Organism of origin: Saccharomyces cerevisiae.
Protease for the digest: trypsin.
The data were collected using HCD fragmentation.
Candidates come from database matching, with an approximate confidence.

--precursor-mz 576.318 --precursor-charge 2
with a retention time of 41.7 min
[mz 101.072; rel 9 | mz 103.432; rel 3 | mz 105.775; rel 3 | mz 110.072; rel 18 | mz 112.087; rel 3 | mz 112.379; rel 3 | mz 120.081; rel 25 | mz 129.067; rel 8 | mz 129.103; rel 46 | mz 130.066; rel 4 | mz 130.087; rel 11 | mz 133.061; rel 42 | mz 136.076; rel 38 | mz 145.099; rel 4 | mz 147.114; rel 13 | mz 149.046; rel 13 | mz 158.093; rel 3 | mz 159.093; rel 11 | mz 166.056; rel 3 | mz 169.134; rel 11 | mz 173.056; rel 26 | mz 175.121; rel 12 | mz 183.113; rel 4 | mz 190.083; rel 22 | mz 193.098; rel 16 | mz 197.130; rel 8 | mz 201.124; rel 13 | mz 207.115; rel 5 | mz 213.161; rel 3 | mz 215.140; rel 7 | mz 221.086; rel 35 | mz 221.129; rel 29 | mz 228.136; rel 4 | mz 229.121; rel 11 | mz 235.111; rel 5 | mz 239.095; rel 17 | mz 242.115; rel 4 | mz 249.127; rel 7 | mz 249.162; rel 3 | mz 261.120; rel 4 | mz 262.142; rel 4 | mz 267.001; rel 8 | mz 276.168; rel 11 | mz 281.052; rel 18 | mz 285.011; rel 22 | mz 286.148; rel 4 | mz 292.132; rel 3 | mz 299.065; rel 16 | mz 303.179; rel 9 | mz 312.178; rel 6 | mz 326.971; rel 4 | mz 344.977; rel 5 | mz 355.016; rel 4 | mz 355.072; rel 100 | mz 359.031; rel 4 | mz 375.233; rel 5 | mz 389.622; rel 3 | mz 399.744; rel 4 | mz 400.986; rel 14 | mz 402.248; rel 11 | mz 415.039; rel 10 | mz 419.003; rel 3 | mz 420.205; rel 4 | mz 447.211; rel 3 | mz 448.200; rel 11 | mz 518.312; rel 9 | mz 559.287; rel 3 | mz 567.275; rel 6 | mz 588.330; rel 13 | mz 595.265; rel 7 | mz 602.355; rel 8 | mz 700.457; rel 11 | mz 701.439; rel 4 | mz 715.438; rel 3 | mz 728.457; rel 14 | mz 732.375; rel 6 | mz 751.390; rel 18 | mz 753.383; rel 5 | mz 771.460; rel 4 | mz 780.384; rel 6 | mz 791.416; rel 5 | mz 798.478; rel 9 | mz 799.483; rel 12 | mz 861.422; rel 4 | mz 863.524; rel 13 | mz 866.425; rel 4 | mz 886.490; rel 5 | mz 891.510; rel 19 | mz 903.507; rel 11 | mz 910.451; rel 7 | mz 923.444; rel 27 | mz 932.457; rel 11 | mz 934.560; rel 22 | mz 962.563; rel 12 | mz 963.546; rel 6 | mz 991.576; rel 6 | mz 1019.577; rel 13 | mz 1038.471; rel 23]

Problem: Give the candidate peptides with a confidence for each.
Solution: TFIRPIYAGN
Est. probability: 0.99
Alternatives: n/a

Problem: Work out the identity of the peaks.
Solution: {"112.087": "immonium R-17", "120.081": "immonium F", "133.061": "y1", "136.076": "immonium Y", "173.056": "y2-17", "190.083": "y2", "221.129": "a2", "249.127": "b2", "261.120": "y3", "292.132": "YAG internal", "518.312": "b4", "700.457": "a6", "728.457": "b6", "863.524": "a7", "886.490": "y8-17", "891.510": "b7", "903.507": "y8", "934.560": "a8", "962.563": "b8", "991.576": "a9", "1019.577": "b9"}

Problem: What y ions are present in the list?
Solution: y1, y2, y3 and y8.

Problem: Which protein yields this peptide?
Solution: Probable electron transfer flavoprotein subunit alpha, mitochondrial (AIM45, Q12480), residues 150 to 159.

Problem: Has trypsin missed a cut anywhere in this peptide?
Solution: No, none.